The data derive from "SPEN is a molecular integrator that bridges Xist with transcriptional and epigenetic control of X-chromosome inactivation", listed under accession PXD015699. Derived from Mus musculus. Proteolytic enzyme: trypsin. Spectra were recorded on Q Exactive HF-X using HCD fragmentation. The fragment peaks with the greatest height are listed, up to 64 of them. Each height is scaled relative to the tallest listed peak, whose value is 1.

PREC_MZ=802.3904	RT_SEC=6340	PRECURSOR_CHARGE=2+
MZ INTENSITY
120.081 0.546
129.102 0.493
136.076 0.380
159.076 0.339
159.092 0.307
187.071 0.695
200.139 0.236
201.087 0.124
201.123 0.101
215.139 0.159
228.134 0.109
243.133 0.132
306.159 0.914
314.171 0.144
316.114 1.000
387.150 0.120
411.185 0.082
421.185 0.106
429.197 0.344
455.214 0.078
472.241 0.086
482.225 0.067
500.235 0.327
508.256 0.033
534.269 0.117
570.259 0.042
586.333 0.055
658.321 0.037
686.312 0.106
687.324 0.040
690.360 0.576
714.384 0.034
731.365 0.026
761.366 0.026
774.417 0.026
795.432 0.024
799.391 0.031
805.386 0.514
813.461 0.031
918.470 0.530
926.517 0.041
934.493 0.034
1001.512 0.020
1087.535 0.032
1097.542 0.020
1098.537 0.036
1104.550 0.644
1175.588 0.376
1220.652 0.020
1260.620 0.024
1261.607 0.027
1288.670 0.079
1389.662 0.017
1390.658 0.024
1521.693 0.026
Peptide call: DAELAWIDGVLDMR, probability 0.99
Modified residues: none
Molecular formula: C70H110N18O23S
Mass error: -3.1 ppm
Intensity explained: 74%
Bonds covered: 10 of 13
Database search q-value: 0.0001
Protein: Cleavage and polyadenylation specificity factor subunit 2 (Cpsf2, O35218)
Taxon: Mus musculus
Neutral mass: 1602.766 Da
Interpreted peaks:
316.114 → b3
306.159 → y2
187.071 → b2
1104.550 → y9
690.360 → y6
918.470 → y8
805.386 → y7
1175.588 → y10
429.197 → b4
159.076 → a2
500.235 → b5
159.092 → immonium W
215.139 → int. EL-CO
314.171 → int. AEL
243.133 → int. EL
201.087 → int. AE
534.269 → y4
421.185 → y3
686.312 → b6
472.241 → a5
411.185 → b4-H2O
1288.670 → y11
482.225 → b5-H2O
658.321 → a6
799.391 → b7